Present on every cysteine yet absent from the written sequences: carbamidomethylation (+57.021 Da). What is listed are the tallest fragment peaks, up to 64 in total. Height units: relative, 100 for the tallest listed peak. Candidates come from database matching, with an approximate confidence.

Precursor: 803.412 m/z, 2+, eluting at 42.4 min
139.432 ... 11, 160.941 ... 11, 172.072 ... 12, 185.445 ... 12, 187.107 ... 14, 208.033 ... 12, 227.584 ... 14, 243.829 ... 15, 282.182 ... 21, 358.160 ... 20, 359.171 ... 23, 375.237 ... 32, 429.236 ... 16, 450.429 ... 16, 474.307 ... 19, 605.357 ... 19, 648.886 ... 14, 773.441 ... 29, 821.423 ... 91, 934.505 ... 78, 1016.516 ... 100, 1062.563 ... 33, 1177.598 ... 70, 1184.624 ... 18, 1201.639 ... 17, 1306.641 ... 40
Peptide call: VSLEDQLSEMVSLR
Match probability: 99%
Lower-ranked matches: none
Share of listed intensity explained: 60% | Cleavages seen: 9 of 13 | Species: Ferrimicrobium acidiphilum | Observed mass: 1604.809 Da
Fragment ions:
139.432 ... 11 "?", 160.941 ... 11 "?", 172.072 ... 12 "?", 185.445 ... 12 "?", 187.107 ... 14 "b2", 208.033 ... 12 "?", 227.584 ... 14 "?", 243.829 ... 15 "?", 282.182 ... 21 "b3-H2O", 358.160 ... 20 "int LED", 359.171 ... 23 "?", 375.237 ... 32 "y3", 429.236 ... 16 "b4", 450.429 ... 16 "?", 474.307 ... 19 "y4", 605.357 ... 19 "y5", 648.886 ... 14 "?", 773.441 ... 29 "?", 821.423 ... 91 "y7", 934.505 ... 78 "y8", 1016.516 ... 100 "?", 1062.563 ... 33 "y9", 1177.598 ... 70 "y10", 1184.624 ... 18 "?", 1201.639 ... 17 "?", 1306.641 ... 40 "y11"

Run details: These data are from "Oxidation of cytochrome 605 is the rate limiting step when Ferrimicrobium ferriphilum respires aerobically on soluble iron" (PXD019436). organism=Ferrimicrobium acidiphilum DSM 19497. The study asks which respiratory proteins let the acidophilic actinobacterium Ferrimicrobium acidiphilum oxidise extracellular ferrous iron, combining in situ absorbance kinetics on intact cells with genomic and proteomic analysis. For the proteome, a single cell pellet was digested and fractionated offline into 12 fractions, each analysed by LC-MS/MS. Experimental condition: strain: DSM 19497; material: cells. Enzyme: trypsin. The fragmentation method was HCD, and the measurements were made on Orbitrap Fusion.